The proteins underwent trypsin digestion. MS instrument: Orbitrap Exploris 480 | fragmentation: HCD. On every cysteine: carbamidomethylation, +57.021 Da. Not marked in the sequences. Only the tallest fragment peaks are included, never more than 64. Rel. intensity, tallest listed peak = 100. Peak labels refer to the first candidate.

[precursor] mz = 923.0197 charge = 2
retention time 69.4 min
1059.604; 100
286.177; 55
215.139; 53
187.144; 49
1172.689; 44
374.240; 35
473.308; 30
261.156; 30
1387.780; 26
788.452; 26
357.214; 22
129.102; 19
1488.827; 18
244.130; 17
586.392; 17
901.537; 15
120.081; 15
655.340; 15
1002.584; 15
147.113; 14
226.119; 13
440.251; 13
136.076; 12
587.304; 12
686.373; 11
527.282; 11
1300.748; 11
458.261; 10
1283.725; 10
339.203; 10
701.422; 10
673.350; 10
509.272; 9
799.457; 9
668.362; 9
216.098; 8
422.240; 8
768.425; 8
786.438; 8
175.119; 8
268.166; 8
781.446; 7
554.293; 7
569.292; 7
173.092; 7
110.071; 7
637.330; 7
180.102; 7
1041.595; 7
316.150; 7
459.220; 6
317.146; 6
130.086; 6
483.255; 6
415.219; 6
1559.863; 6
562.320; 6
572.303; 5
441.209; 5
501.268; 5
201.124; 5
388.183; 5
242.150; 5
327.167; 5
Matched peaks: 147.11 [y1 +K] | 261.16 [y2 +N] | 374.24 [y3 +L] | 473.31 [y4 +V] | 586.39 [y5 +I] | 701.42 [y6 +D] | 788.45 [y7 +S] | 901.54 [y8 +L] | 1002.58 [y9 +T] | 1059.60 [y10 +G] | 1172.69 [y11 +I] | 1300.75 [y12 +Q] | 1387.78 [y13 +S] | 1488.83 [y14 +T] | 1559.86 [y15 +A] | 215.14 [b2 +TL] | 286.18 [b3 +A] | 357.21 [b4 +A] | 458.26 [b5 +T] | 673.35 [b7 +SQ] | 786.44 [b8 +I] | 129.10 [y1-18] | 130.09 [y1-17] | 244.13 [y2-17] | 1041.60 [y10-18] | 1283.73 [y12-17] | 268.17 [b3-18] | 339.20 [b4-18] | 440.25 [b5-18] | 527.28 [b6-18] | 655.34 [b7-18] | 768.43 [b8-18] | 187.14 [a2] | 173.09 [internal AT] | 201.12 [internal LS] | 216.10 [internal SQ] | 242.15 [internal QI] | 316.15 [internal LSD] | 317.15 [internal TSQ] | 388.18 [internal ATSQ] | 415.22 [internal SDIV]
Peptide call: TLAATSQIGTLSDIVLNK - 0.99
Mods: none; Elemental formula: C80H141N21O28; Precursor mass error: -0.3 ppm; Cleavages seen: 16 of 17; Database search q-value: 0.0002; Residues whose order the peaks leave open: T1-L2